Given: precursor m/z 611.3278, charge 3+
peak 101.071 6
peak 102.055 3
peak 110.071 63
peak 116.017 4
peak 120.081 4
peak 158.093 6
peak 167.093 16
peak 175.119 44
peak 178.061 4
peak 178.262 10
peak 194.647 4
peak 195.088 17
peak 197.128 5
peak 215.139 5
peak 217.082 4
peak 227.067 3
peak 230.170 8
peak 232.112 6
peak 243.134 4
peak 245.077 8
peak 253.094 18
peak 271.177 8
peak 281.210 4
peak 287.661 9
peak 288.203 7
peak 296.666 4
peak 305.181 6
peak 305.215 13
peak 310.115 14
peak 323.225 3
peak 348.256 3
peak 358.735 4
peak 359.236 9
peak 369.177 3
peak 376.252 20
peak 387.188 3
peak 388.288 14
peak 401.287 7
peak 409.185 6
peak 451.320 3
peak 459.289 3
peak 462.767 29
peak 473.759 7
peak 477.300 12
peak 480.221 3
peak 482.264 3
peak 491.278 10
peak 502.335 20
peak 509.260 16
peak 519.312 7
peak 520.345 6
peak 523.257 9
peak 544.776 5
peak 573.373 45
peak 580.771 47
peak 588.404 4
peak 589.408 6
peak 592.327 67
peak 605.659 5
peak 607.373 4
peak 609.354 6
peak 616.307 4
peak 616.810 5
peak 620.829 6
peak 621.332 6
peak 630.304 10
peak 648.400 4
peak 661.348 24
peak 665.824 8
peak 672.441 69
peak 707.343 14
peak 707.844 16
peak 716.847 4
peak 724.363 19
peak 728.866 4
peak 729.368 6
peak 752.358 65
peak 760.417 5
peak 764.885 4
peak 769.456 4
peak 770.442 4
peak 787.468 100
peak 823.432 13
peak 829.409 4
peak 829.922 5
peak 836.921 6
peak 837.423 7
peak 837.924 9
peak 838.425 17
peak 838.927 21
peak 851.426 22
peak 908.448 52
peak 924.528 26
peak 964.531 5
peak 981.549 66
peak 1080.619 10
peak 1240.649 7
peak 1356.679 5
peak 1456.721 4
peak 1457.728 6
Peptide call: [+304.2071]-ATDC[+57.0215]VGHDVATLLR
Confidence in the match: near certain
Competing matches: none found
Chemical formula: C71[13C]7H131N21[15N]2O25S; Theoretical neutral mass: 1830.9583 Da; Error: +1.8 ppm; Intensity explained: 77%; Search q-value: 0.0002; Taxon: Mus musculus; Observed mass: 1830.962 Da
Interpreted peaks: 110.07 is imm(H); 158.09 is y1-NH3; 167.09 is int(GH-CO); 175.12 is y1; 195.09 is int(GH); 197.13 is int(TL-H2O); 215.14 is int(TL); 217.08 is int(TD); 253.09 is int(HD); 271.18 is y2-NH3; 288.20 is y2; 305.22 is whole tag; 310.12 is int(GHD); 348.26 is a1; 376.25 is b1; 387.19 is int(DVAT); 401.29 is y3; 409.19 is int(VGHD); 459.29 is b2-H2O; 462.77 is y8^2; 477.30 is b2; 491.28 is y9^2; 502.34 is y4; 523.26 is b7^2; 573.37 is y5; 580.77 is b8^2; 592.33 is b3; 620.83 is y11^2; 621.33 is y11^2 13C; 630.30 is b9^2; 665.82 is b10^2; 672.44 is y6; 707.34 is b11-H2O^2; 707.84 is b11-H2O^2 13C; 724.36 is a4; 728.87 is y13^2; 729.37 is y13^2 13C; 752.36 is b4; 769.46 is y7-H2O; 770.44 is y7-NH3; 787.47 is y7; 823.43 is a5; 851.43 is b5; 908.45 is b6; 924.53 is y8; 964.53 is y9-NH3; 981.55 is y9; 1080.62 is y10; 1240.65 is y11; 1456.72 is y13; 1457.73 is y13 13C

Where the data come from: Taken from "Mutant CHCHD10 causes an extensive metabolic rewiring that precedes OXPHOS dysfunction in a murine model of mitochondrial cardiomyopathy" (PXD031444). The sample derives from Mus musculus. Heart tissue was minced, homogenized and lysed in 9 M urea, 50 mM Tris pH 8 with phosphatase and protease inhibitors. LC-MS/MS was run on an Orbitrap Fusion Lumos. Conditions of this sample: material: heart. Digestion of the proteins employed trypsin. The measurements used Orbitrap Fusion Lumos as the mass spectrometer and HCD for fragmentation.